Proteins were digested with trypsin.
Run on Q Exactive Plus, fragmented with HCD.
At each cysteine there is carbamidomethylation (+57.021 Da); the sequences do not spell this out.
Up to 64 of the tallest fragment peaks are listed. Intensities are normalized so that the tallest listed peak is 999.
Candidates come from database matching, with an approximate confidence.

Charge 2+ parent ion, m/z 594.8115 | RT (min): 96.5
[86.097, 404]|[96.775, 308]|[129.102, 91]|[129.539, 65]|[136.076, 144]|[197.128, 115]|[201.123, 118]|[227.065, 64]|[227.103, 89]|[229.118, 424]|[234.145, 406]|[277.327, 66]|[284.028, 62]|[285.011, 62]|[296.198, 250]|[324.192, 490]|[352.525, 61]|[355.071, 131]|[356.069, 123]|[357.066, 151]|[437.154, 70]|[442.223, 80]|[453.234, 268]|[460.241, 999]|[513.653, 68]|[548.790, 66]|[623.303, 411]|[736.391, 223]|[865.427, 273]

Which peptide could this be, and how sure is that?
[-17.0265]-QLVELYPESK, high, 99%

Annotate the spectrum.
y4 at 460.24; b3 at 324.19; int. VE at 229.12; y5 at 623.30; y2 at 234.15; imm. L/I at 86.10; y7 at 865.43; b4 at 453.23; a3 at 296.20; y6 at 736.39; imm. Y at 136.08; int. VE-CO at 201.12; a2 at 197.13; y1-H2O at 129.10; int. PE at 227.10

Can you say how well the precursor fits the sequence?
The calculated m/z is 594.8110, so the error is +0.9 ppm.

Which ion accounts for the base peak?
The ion observed at m/z 460.241 is y4. It represents the last 4 residues (PESK), charge 1+.

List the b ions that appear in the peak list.
b3 and b4.